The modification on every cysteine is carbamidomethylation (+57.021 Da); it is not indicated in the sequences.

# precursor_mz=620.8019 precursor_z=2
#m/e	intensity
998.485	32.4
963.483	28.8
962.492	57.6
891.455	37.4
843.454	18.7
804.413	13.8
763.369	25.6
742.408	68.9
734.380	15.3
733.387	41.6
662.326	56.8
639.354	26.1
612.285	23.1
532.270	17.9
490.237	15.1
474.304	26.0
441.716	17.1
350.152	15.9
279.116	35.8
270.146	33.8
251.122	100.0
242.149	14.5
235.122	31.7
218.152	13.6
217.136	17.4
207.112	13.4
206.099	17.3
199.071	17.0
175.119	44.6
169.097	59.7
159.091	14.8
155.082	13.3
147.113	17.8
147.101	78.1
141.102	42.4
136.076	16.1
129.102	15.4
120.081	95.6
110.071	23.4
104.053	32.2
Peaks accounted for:
251.122 → a2+
120.081 → imm. F
962.492 → y10+
175.119 → y1+
733.387 → y7+
891.455 → y9+
279.116 → b2+
104.053 → imm. M
474.304 → y4+
612.285 → prec-NH3++
350.152 → b3+
Putative peptide: MFASAGSDTVVR, 99%
Modified residues: none | Calculated monoisotopic mass: 1239.5918 Da | Precursor mass error: -2.0 ppm | Source protein: Uncharacterized protein (CHLRE_06g305000v5, A0A2K3DR79) | Taxon: Chlamydomonas reinhardtii | Neutral mass: 1239.589 Da | Residues the ladder does not order: M1-F2, S4-A5, G6-D8, T9-V11

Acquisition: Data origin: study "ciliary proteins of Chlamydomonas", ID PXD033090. Source organism: Chlamydomonas reinhardtii. Experimental condition: strain: 21gr (CC-1690, mt+); genotype: wild type; material: cilia. Protease used: trypsin. Instrument = Q Exactive HF; fragmentation = HCD.